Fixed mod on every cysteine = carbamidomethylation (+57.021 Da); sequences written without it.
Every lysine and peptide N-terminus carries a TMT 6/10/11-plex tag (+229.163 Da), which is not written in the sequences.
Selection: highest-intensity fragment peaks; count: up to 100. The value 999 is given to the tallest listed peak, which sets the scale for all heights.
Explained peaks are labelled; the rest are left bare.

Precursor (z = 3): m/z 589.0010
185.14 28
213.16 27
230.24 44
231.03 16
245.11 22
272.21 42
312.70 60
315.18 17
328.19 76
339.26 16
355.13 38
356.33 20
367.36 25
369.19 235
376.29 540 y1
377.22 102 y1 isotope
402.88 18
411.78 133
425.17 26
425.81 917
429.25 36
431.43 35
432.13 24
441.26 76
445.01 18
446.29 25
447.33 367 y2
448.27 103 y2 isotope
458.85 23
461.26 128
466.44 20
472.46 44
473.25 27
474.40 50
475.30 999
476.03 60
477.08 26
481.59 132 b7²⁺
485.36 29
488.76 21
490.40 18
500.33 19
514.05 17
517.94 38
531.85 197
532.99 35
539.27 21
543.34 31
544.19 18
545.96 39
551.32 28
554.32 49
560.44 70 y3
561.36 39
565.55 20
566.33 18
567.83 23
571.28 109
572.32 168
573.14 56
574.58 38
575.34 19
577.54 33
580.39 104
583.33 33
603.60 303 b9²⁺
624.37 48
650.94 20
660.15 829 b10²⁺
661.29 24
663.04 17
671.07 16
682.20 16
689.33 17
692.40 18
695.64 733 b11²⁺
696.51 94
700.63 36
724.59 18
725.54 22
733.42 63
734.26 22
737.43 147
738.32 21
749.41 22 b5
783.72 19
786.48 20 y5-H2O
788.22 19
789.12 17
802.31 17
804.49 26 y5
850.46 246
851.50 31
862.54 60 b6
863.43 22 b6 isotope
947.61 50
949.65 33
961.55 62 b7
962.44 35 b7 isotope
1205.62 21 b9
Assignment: NGYQGLVDELAK - fairly high, 90%
Formula: C73[13C]8H131N17[15N]2O24; Theoretical neutral mass: 1763.9823 Da; Cleavages seen: 6 of 11; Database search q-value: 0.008; Taxon: Homo sapiens; Stretches of unproven order: N1-G5, D8-E9

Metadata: The material is from Homo sapiens. Sample conditions: fraction: 2. Proteins were subjected to digestion with trypsin. Instrument = Orbitrap Fusion Lumos; fragmentation = CID. MS2 resolution: low (0.5 m/z tolerance).